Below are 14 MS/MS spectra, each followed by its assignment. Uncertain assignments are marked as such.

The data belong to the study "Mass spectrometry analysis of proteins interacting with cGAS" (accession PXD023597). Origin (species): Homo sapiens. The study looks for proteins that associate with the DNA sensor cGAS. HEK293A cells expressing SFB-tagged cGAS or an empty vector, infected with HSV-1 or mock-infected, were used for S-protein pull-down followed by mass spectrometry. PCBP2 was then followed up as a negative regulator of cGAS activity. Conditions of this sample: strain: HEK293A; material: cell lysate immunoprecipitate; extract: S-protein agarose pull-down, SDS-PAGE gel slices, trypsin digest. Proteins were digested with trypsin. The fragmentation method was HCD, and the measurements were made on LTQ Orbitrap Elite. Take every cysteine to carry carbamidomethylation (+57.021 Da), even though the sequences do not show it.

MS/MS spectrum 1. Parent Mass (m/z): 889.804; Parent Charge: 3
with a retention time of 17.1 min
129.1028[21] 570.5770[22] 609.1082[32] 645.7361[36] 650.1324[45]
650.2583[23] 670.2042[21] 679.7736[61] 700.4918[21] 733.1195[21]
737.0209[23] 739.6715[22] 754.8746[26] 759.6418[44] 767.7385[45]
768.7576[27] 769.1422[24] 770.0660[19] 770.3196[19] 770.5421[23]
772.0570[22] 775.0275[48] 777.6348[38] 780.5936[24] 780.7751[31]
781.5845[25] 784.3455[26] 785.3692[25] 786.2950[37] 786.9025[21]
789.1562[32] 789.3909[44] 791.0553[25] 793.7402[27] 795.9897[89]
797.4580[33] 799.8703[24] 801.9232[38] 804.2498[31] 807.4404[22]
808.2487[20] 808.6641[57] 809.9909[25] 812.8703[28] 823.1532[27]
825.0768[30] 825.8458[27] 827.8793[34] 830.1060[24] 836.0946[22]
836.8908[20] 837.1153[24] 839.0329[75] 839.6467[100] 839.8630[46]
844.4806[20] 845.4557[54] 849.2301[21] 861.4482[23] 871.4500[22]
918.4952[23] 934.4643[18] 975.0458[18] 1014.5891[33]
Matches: unknown

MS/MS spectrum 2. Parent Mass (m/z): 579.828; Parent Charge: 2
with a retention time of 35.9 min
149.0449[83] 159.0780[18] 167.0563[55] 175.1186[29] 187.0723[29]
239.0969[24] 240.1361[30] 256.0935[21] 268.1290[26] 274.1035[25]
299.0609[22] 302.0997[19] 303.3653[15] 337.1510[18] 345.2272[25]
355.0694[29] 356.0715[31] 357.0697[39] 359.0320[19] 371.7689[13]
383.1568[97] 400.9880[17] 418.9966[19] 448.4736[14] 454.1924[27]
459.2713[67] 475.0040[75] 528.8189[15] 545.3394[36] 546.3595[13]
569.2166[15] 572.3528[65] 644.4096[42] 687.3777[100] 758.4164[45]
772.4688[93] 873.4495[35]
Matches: none found

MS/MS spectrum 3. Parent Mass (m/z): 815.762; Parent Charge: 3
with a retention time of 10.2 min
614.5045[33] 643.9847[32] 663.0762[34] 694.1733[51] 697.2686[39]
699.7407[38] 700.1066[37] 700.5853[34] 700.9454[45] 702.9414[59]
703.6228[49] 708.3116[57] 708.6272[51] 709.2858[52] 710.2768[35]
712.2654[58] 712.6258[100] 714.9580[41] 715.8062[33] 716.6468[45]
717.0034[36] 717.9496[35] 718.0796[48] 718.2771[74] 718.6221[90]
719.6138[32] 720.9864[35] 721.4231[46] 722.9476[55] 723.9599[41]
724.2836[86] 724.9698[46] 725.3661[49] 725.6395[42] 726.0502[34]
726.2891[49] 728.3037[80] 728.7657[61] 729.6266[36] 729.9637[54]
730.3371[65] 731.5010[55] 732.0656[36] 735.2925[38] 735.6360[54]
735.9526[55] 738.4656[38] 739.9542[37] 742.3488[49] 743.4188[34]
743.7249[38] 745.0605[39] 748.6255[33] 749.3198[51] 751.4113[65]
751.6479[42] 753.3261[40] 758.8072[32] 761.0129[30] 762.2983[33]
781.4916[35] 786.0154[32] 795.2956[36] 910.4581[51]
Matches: unknown

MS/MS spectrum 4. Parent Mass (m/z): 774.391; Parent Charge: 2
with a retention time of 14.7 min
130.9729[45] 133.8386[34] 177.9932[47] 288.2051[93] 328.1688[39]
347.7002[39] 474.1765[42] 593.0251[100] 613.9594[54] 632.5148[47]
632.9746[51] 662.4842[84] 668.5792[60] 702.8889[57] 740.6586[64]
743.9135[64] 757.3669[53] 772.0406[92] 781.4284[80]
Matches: no confident match

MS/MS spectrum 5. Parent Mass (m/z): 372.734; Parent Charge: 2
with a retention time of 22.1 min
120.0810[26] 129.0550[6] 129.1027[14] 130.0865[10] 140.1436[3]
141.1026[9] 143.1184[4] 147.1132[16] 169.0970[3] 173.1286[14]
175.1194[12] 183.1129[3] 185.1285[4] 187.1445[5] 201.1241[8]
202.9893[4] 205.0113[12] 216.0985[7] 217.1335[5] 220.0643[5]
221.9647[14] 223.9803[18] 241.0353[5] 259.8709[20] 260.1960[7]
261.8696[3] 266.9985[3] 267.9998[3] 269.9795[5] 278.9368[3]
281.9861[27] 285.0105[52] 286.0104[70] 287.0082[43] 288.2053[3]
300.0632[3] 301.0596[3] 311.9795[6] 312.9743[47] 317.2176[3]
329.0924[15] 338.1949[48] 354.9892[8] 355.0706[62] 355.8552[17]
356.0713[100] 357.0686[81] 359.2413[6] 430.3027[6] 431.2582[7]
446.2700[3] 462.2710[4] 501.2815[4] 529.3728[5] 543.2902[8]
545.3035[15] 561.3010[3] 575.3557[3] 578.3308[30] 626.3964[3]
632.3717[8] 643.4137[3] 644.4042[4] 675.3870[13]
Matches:
1. TNVGILK: 75%
2. anything else: 25%
Marked peaks:
y1-18: 129.10
y1-17: 130.09
y1: 147.11
b2: 216.10
y2: 260.20
y4: 430.30
y5: 529.37
y6: 643.41

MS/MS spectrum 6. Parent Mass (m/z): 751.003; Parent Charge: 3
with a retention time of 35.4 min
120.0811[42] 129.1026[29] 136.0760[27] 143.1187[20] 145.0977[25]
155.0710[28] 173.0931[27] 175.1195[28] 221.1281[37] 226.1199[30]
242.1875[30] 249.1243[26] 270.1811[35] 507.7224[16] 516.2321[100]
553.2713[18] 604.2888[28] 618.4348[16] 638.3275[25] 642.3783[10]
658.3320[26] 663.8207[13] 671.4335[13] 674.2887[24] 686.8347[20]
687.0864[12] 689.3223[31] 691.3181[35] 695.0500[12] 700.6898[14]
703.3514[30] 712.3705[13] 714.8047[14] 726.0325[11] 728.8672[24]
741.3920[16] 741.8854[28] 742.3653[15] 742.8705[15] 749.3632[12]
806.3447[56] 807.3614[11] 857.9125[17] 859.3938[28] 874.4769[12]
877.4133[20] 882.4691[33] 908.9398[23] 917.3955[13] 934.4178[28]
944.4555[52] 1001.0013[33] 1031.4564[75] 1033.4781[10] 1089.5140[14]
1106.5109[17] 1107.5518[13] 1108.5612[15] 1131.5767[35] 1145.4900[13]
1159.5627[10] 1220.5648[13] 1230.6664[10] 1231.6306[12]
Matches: no confident match

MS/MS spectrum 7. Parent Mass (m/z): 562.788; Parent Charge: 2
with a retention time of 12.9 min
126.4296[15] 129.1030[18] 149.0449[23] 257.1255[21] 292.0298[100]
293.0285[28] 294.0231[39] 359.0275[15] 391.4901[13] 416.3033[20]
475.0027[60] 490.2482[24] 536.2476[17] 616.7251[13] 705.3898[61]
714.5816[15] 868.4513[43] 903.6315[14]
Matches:
1. AGQYSSDLRK: 85%
2. anything else: 15%
Share of listed intensity explained: 35%
Marked peaks:
y1-18: 129.10
b3: 257.13
y3: 416.30
y8-17^2: 490.25
y6: 705.39
y7: 868.45

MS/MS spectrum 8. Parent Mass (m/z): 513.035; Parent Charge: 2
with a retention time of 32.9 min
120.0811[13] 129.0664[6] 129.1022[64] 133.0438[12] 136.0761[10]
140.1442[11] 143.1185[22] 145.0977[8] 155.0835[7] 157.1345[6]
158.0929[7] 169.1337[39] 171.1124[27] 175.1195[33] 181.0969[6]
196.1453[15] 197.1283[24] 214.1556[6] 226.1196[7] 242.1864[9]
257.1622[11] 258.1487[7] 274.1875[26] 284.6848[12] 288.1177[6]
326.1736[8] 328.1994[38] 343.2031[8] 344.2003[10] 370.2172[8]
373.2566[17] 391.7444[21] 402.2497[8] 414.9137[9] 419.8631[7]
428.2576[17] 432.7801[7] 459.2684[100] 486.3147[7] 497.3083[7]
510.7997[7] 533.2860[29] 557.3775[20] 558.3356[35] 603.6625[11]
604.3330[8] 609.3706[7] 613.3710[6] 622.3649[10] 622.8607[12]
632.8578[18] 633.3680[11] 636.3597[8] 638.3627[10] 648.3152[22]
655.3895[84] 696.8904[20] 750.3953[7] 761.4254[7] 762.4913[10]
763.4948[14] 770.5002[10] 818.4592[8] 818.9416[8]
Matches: no confident match

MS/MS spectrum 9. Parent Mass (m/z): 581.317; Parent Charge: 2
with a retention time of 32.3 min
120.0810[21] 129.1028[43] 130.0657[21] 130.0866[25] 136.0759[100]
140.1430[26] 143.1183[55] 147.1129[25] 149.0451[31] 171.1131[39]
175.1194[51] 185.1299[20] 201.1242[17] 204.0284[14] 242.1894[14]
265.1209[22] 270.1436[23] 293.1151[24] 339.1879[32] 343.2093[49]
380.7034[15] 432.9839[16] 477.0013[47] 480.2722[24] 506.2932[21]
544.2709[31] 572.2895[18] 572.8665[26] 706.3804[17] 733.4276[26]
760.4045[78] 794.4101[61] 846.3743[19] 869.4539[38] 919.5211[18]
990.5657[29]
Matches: none found

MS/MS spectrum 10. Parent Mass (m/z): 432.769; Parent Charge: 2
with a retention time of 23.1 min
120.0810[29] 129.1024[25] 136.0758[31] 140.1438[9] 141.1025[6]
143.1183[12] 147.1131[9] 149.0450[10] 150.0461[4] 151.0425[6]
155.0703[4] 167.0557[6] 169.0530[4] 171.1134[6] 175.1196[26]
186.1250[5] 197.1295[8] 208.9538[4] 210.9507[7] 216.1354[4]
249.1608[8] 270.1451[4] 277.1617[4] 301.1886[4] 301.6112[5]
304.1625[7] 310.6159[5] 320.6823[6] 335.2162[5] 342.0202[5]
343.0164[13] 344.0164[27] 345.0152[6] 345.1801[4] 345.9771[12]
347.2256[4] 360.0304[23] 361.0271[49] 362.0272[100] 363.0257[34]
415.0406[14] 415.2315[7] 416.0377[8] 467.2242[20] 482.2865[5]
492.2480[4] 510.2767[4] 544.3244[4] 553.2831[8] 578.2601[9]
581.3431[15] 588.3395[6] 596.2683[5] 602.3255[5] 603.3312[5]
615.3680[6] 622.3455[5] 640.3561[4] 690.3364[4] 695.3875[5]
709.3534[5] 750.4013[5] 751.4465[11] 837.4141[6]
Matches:
1. IGLPHSIK: 60%
2. anything else: 40%
Marked peaks:
y1-18: 129.10
a2: 143.12
y1: 147.11
b2: 171.11
y3: 347.23
y5: 581.34
y7: 751.45

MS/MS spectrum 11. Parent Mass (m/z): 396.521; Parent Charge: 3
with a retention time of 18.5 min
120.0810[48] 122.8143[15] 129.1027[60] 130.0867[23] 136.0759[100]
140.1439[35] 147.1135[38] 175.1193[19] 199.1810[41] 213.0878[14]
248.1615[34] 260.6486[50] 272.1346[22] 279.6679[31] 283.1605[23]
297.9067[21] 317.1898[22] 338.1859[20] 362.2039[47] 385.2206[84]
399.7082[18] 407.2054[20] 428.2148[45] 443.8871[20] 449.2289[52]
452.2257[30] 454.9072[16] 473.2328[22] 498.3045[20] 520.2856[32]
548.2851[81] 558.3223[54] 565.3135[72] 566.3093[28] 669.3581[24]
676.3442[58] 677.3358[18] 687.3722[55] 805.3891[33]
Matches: none found

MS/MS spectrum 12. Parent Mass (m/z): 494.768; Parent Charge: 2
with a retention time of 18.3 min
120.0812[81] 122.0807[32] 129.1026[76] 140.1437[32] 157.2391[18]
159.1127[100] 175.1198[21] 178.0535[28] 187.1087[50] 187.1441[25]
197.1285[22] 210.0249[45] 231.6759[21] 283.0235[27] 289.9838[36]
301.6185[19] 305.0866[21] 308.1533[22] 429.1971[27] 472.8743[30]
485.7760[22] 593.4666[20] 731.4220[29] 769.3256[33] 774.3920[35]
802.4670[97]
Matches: no confident match

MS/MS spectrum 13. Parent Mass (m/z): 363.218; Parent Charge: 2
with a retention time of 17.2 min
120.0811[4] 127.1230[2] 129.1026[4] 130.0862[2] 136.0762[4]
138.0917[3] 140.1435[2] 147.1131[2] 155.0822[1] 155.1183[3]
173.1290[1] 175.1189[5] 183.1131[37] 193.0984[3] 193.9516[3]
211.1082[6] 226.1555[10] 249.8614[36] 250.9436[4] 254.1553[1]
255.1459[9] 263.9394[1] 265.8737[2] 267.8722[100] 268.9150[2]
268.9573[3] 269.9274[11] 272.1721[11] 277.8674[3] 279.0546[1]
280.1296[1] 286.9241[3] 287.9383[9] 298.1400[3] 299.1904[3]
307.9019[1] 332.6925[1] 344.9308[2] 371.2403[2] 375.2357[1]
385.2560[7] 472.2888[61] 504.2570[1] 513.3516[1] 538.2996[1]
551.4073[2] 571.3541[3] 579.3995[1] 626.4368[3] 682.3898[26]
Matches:
1. VPSGLPR: 30%
2. anything else: 70%
Marked peaks:
y1: 175.12
y2-17: 255.15
y2: 272.17
y3: 385.26

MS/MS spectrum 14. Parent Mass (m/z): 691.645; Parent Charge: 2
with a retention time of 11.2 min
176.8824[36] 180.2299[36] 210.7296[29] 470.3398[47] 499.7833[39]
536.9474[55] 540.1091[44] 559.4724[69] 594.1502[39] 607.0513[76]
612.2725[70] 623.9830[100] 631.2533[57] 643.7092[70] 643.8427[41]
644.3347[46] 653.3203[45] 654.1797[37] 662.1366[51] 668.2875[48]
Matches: no reliable match